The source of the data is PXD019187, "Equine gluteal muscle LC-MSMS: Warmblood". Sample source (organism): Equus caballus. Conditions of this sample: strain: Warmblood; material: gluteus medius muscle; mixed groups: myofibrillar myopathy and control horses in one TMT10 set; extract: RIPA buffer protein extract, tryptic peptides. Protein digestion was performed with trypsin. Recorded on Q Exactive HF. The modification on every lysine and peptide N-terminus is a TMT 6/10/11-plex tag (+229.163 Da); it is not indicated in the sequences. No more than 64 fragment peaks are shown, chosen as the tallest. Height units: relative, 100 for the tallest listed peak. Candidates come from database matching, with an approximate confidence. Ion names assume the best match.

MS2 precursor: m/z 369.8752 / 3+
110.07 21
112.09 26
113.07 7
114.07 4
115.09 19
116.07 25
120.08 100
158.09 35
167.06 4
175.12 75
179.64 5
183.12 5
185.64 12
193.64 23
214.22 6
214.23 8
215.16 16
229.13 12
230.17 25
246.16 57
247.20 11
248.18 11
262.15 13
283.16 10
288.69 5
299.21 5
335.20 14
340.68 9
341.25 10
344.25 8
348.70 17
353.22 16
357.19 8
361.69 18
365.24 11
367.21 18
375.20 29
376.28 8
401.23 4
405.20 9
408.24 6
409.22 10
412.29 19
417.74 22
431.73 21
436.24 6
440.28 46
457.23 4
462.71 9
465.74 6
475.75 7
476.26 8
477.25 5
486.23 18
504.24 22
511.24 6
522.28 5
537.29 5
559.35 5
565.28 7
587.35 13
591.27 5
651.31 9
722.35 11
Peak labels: y1 +R 175.12; y2 +A 246.16; y3 +E 375.20; y4 +E 504.24; y5 +F 651.31; y6 +A 722.35; b1++ +R 193.64; b4++ +AFE 367.21; b5++ +E 431.73; y1-NH3 158.09; y2-NH3 229.13; y3-H2O 357.19; y4-H2O 486.23; b2-NH3 440.28; b3-NH3 587.35; R-NH3 immonium 112.09; F immonium 120.08; intact tag 230.17
Plausible peptides:
* RAFEEAR: 0.90
* RFAEEAR: 0.05
Different peptides fit this precursor.
Modifications: only the fixed ones
Molecular formula: C45[13C]4H79N14[15N]O14
Precursor mass error: +0.2 ppm
Cleavages seen: 6 of 6
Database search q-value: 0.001
Source protein: Nexilin (NEXN, A0A9L0RI93)
Residues: 396-402
Organism: Equus caballus
Neutral mass: 1106.604 Da
Stretches of unproven order: none